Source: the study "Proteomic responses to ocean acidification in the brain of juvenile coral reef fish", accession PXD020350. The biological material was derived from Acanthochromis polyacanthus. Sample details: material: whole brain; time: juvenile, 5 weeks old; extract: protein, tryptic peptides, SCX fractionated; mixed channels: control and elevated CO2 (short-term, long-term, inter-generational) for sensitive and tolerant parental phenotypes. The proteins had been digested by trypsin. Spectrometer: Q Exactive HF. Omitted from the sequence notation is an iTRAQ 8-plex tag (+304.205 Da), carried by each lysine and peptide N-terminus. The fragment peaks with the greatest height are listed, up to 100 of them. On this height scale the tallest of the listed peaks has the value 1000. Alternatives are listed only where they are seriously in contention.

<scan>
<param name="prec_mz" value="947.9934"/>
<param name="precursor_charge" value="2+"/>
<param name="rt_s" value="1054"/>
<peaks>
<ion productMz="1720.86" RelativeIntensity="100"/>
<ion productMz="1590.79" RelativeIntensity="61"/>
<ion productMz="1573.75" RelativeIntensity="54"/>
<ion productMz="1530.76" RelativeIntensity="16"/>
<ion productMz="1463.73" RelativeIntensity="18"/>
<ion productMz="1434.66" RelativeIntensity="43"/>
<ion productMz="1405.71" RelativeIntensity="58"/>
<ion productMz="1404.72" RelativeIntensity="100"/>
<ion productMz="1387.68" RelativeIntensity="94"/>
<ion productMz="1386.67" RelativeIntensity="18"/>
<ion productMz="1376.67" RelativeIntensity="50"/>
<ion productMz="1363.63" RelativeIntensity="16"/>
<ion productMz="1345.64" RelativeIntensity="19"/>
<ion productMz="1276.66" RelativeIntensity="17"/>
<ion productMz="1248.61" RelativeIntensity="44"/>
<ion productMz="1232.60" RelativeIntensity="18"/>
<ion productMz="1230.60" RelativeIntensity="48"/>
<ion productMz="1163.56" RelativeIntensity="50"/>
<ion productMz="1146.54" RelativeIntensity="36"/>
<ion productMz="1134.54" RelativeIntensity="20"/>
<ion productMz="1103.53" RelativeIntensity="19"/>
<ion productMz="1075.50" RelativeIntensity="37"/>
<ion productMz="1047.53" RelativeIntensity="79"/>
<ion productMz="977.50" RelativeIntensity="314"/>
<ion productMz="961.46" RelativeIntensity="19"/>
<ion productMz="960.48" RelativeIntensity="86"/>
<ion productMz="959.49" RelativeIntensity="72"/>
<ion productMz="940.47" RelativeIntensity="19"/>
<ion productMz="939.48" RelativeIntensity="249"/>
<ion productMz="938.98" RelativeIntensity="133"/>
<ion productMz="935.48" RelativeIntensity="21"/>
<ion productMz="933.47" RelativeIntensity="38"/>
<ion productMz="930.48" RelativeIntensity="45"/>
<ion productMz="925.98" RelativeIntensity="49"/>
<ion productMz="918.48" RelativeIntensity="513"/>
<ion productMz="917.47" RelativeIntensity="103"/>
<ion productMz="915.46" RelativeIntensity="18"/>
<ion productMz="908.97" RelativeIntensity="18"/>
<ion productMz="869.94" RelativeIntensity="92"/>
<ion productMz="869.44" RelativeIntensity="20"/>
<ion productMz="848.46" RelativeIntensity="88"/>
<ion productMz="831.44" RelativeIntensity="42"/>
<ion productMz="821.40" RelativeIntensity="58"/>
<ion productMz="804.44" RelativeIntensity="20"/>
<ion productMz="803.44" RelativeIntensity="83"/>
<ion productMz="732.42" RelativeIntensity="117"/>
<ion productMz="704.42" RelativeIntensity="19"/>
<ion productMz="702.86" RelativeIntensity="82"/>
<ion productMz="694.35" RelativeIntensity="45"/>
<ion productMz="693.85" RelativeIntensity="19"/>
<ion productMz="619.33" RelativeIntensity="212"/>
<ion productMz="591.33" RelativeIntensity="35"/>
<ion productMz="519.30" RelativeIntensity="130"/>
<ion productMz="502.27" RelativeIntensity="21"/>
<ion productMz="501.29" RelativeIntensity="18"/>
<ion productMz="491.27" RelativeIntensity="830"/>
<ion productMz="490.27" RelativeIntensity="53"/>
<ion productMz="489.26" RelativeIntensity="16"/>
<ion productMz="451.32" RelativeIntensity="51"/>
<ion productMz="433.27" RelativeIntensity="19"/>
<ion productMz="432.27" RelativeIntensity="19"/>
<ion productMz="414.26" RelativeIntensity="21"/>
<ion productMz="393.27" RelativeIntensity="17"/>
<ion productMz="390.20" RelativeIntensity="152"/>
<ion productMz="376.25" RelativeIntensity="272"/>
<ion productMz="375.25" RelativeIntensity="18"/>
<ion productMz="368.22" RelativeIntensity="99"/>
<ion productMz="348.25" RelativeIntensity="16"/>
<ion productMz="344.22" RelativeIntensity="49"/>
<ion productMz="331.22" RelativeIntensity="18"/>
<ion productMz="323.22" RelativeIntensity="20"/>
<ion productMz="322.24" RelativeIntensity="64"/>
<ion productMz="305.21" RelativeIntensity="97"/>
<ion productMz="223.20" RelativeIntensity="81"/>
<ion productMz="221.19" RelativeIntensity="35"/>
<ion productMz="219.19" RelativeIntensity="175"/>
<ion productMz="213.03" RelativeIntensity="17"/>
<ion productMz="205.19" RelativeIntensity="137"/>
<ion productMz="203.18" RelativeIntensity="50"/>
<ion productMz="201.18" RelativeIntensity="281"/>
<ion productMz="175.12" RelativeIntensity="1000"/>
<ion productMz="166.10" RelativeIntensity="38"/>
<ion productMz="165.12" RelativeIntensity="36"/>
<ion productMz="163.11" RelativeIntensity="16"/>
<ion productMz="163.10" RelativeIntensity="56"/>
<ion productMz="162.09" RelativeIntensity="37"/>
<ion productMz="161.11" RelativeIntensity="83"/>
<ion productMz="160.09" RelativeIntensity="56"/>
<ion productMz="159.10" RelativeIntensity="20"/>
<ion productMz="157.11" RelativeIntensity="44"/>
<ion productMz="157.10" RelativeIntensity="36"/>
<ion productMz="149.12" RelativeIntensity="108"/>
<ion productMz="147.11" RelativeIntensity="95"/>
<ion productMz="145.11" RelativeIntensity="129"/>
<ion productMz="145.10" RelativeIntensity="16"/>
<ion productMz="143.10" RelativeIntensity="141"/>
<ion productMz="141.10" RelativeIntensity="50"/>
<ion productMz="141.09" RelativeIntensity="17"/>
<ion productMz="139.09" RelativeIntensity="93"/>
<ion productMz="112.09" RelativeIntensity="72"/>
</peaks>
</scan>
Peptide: ADQIADESLESTRR (confidence 50%); ADQLADESLESTRR (confidence 50%)
Identified fragments, assuming the first: 175.12 is y1 | 491.27 is b2 | 918.48 is b6 | 977.50 is y8 | 376.25 is b1 | 939.48 is precursor-17^2 | 619.33 is b3 | 938.98 is precursor-18^2 | 519.30 is y4 | 732.42 is b4 | 1404.72 is y12 | 1720.86 is b13 | 305.21 is intact tag | 1387.68 is y12-17 | 848.46 is y7 | 960.48 is y8-17 | 803.44 is b5 | 702.86 is y12^2 | 1047.53 is b7 | 112.09 is immonium R-17 | 959.49 is y8-18 | 1163.56 is y10 | 1376.67 is b10 | 1230.60 is b9-17 | 694.35 is y12-17^2 | 157.11 is y1-18 | 831.44 is y7-17 | 1075.50 is y9-17 | 1146.54 is y10-17 | 591.33 is a3 | 502.27 is y4-17 | 414.26 is y3-18 | 1134.54 is b8 | 693.85 is y12-18^2 | 704.42 is a4 | 432.27 is y3 | 1386.67 is y12-18 | 501.29 is y4-18 | 331.22 is y2 | 1463.73 is b11 | 1276.66 is y11 | 348.25 is a1 | 489.26 is y8^2